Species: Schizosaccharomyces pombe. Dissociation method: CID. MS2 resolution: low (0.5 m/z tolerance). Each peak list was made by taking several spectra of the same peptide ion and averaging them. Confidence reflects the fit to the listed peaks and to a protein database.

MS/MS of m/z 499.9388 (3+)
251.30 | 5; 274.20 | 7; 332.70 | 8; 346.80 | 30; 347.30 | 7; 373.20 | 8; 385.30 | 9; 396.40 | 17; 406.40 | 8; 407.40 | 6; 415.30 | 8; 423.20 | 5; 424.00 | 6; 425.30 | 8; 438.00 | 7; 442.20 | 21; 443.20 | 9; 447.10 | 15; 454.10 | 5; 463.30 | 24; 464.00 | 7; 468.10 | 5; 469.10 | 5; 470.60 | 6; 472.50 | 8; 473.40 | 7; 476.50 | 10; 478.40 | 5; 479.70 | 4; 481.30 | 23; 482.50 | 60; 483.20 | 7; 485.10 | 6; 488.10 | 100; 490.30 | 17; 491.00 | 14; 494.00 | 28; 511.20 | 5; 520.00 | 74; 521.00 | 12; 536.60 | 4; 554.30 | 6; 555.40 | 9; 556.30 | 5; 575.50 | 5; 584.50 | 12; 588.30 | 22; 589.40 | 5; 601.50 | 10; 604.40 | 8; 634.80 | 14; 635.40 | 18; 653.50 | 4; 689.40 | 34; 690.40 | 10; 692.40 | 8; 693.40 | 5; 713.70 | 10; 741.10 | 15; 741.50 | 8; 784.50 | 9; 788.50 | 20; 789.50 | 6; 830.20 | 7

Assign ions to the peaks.
520.00 is y9^2; 689.40 is y6; 346.80 is b6-H2O^2 or y9^3; 494.00 is p-H2O^3; 463.30 is y8^2; 588.30 is y5; 442.20 is b4-H2O; 788.50 is y7; 490.30 is b9-H2O^2; 396.40 is b7-H2O^2; 634.80 is y11^2; 584.50 is y10^2; 690.40 is y6 M+1; 373.20 is y3; 274.20 is y2; 789.50 is y7 M+1; 589.40 is y5 M+1

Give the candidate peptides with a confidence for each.
QTTEIHVTSQVVR [very strong, 99%]

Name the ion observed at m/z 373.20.
The ion at m/z 373.20 is y3, corresponding to the last 3 residues (VVR), charge 1+.

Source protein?
Septin homolog spn2 (spn2, Q09116), residues 72 to 84.

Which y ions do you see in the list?
y2, y3, y5, y6, y7, y8, y9, y10 and y11.